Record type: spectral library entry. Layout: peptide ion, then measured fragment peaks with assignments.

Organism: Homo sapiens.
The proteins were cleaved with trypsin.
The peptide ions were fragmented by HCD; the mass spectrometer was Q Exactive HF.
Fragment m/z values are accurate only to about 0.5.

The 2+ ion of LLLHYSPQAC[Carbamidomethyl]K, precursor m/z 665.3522
129.09 | 32 "y1-H2O"
130.10 | 20
133.13 | 12
147.17 | 25 "y1"
165.13 | 23
166.22 | 18
175.15 | 20
178.23 | 17
199.25 | 64 "a2"
221.17 | 14
223.13 | 44
226.22 | 23
227.13 | 54 "b2"
234.11 | 22
249.18 | 13
251.15 | 73
273.21 | 21
297.19 | 14
301.14 | 13
307.15 | 48 "y2"
369.22 | 13
378.17 | 50 "y3"
388.16 | 14
395.25 | 14
413.13 | 44
414.20 | 21
449.32 | 23 "a4"
457.18 | 14
477.39 | 25 "b4"
495.88 | 83 "y8++"
501.21 | 19
518.21 | 15
519.37 | 14
525.90 | 13
527.16 | 12
528.04 | 30
552.32 | 17 "y9++"
562.33 | 14
585.46 | 14
586.50 | 18
601.35 | 42
603.22 | 100 "y5"
604.21 | 22 "y5 M+1"
608.27 | 14
612.38 | 23 "a5"
613.35 | 13
640.42 | 18 "b5"
648.37 | 15
656.58 | 12 "parent-H2O++"
676.35 | 30
684.11 | 13
690.38 | 61 "y6"
691.34 | 14 "y6 M+1"
727.39 | 25 "b6"
786.36 | 17
787.28 | 25
804.37 | 74
805.28 | 20
844.23 | 13
853.38 | 82 "y7"
917.50 | 55
990.45 | 30 "y8"
1054.58 | 22
1103.50 | 21 "y9"
Match confidence: high, 99%

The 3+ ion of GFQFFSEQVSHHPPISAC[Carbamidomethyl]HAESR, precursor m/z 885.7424
120.20 | 10 "imm(F)"
129.11 | 9
147.09 | 5
175.13 | 8 "y1"
177.07 | 39 "a2"
205.10 | 19 "b2"
225.16 | 5
228.12 | 5
230.08 | 5
231.13 | 9
235.19 | 5
244.25 | 19
245.22 | 10
248.16 | 6
258.13 | 7
262.15 | 12 "y2"
267.16 | 5
275.07 | 5
276.16 | 8
333.16 | 23 "b3"
345.21 | 6
369.11 | 5
406.23 | 5
435.16 | 8
444.18 | 5 "y4-H2O"
480.25 | 5 "b4"
544.27 | 5
563.61 | 4
564.37 | 8 "y10++"
565.16 | 5
599.07 | 6
613.02 | 28 "y11++"
640.34 | 4
672.39 | 6 "y12-H2O++"
755.47 | 5
756.45 | 5
757.29 | 5
777.58 | 5
805.37 | 6
815.46 | 5
830.47 | 7 "y7"
853.72 | 11
868.15 | 5
876.40 | 4
917.39 | 12 "y8"
918.51 | 6 "y8 M+1"
924.54 | 6
952.48 | 6
963.49 | 5
1014.73 | 5
1015.48 | 6
1088.65 | 12 "y19++ or b19-H2O++"
1099.54 | 6
1127.51 | 18 "y10"
1128.55 | 13 "y10 M+1"
1162.33 | 5 "y20++"
1206.54 | 6 "y11-H2O"
1207.57 | 13 "y11-NH3"
1208.55 | 5 "y11-NH3 M+1"
1224.52 | 100 "y11"
1225.54 | 72 "y11 M+1"
1226.52 | 16
1361.57 | 19 "y12"
1362.56 | 12 "y12 M+1"
Match confidence: high, 99%